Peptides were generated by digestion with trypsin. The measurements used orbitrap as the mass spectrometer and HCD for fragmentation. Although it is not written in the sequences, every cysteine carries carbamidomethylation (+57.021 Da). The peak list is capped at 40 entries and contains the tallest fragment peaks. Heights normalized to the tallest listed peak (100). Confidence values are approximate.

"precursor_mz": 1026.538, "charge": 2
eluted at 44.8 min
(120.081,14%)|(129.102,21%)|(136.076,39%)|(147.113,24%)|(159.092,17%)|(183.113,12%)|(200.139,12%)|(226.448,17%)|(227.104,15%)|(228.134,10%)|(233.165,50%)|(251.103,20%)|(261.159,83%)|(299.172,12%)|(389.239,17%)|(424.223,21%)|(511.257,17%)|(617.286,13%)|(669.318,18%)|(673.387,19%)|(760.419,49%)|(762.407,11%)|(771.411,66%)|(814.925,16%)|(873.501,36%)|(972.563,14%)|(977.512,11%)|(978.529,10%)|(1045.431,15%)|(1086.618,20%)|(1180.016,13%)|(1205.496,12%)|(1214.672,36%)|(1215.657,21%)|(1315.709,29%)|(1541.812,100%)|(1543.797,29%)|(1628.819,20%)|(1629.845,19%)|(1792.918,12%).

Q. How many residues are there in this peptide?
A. Length: 19 residues.

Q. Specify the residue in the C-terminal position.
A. Lysine, i.e. K.

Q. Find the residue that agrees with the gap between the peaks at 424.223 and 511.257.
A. The residue matching the gap of 87.034 is serine (S), residue mass 87.032.

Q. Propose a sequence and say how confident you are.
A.
  IFYSPETGANVISGQVLEK	0.99

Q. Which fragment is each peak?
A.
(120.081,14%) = imm(F)|(129.102,21%) = y1-H2O|(136.076,39%) = imm(Y)|(147.113,24%) = y1|(159.092,17%) = ?|(183.113,12%) = ?|(200.139,12%) = int QV-CO|(226.448,17%) = ?|(227.104,15%) = int PE|(228.134,10%) = int QV|(233.165,50%) = a2|(251.103,20%) = int YS|(261.159,83%) = b2|(299.172,12%) = ?|(389.239,17%) = y3|(424.223,21%) = b3|(511.257,17%) = b4|(617.286,13%) = ?|(669.318,18%) = ?|(673.387,19%) = y6|(760.419,49%) = y7|(762.407,11%) = y15-H2O 2+|(771.411,66%) = y15 2+|(814.925,16%) = y16 2+|(873.501,36%) = y8|(972.563,14%) = y9|(977.512,11%) = ?|(978.529,10%) = ?|(1045.431,15%) = ?|(1086.618,20%) = y10|(1180.016,13%) = ?|(1205.496,12%) = ?|(1214.672,36%) = y12|(1215.657,21%) = ?|(1315.709,29%) = y13|(1541.812,100%) = y15|(1543.797,29%) = ?|(1628.819,20%) = ?|(1629.845,19%) = ?|(1792.918,12%) = ?.